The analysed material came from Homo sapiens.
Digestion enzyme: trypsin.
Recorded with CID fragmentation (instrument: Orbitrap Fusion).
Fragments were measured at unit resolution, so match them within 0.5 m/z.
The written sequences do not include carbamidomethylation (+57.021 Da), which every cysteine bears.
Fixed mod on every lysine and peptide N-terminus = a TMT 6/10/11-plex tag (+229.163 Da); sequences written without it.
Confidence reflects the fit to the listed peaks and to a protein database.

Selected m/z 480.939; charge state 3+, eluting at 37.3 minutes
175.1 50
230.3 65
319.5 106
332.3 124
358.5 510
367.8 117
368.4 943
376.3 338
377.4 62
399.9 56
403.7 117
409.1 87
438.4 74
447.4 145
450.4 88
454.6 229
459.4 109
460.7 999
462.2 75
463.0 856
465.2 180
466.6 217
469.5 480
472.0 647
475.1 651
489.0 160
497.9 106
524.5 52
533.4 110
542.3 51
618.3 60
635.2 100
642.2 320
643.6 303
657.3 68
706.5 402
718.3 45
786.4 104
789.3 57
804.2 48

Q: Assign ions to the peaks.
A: 376.3 = y1 +K | 635.2 = y3 +CV | 706.5 = y4 +A | 368.4 = b4^2+ | 403.7 = b5^2+ +A | 533.4 = b7^2+ +CV | 618.3 = y3-NH3 | 718.3 = b4-NH3 | 789.3 = b5-NH3 | 377.4 = y1 isotope

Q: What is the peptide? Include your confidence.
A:
  RSFDACVK (prob. 0.99)

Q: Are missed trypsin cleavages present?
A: The number of missed sites is 1: after R1.

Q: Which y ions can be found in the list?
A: y1, y3 and y4.

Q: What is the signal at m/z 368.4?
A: Assignment for m/z 368.4: b4^2+, i.e. the first 4 residues (RSFD), charge 2+.

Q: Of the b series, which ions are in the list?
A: b4, b5 and b7.